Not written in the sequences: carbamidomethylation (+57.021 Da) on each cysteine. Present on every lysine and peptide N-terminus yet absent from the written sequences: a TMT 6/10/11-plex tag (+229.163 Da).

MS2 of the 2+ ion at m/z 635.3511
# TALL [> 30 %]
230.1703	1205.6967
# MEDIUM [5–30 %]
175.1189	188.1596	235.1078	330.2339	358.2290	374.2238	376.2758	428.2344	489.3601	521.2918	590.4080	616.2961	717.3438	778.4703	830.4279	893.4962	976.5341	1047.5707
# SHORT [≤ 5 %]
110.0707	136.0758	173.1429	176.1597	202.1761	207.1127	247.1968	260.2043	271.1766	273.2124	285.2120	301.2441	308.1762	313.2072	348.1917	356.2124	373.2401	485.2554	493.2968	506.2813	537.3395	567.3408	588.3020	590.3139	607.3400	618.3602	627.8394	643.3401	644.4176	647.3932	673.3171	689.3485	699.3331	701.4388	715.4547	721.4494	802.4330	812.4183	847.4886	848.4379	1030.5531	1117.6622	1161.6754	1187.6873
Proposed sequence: M(+15.99)DGMTIK - 90%
Molecular formula: C48[13C]8H98N10[15N]2O16S2 | Theoretical neutral mass: 1268.6874 Da | Backbone bonds with an ion: 6 of 6 | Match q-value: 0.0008 | Protein match: Spliceosome associated factor 3, U4/U6 recycling protein (SART3, Q15020) | Position in protein: 861-867 | Species: Homo sapiens
Peak assignments: y1 376.2758; y2 489.3601; y3 590.4080; y4 721.4494; y5 778.4703; y6 893.4962; b2-CH4SO 428.2344; b3-CH4SO 485.2554; b4-CH4SO 616.2961; b5-CH4SO 717.3438; b6-CH4SO 830.4279; whole tag 230.1703

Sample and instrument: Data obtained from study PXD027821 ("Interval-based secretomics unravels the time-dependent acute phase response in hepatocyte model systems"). Sample organism: Homo sapiens. The study measures time-resolved protein secretion of the hepatocyte cell lines HepG2 and HepaRG after acute-phase stimulation with IL1b or IL6, using short serum-free collection windows over several days. It also tests ADAM and matrix metalloprotease inhibitors, such as TAPI-0, for their effect on cell surface shedding. Samples were multiplexed with TMT labels. The sample: material: secretome (cell culture supernatant). Enzyme: trypsin. Analysis was carried out on Q Exactive.